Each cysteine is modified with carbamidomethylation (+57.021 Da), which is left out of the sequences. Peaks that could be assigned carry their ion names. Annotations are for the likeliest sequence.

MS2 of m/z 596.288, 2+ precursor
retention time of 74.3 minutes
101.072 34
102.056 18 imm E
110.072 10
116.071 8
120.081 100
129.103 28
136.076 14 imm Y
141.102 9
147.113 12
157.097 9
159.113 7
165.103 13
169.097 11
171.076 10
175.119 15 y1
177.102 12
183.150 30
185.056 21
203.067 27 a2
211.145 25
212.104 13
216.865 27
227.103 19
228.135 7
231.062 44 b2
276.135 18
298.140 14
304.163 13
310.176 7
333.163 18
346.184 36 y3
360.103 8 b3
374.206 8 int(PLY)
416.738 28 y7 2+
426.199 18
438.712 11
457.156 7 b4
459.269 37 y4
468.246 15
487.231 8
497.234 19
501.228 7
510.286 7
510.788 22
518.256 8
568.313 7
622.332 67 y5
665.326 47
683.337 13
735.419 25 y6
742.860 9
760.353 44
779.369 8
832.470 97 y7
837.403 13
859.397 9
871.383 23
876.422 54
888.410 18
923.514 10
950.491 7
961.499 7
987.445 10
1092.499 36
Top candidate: DDEPLYIGNR
Conf.: near certain, 99%
PTMs: none; Elemental formula: C51H78N14O19; Calculated mass: 1190.5568 Da; Matched intensity: 32%; Backbone bonds with an ion: 7 of 9; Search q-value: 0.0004; Protein's organism: Homo sapiens; Neutral mass: 1190.561 Da; Order taken from the database: G8-N9

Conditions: Sample species: Homo sapiens. Sample details: material: brain tissue; clinical group: idiopathic Parkinson's disease. Protein cleavage by trypsin. Instrument = Q Exactive HF; fragmentation = HCD.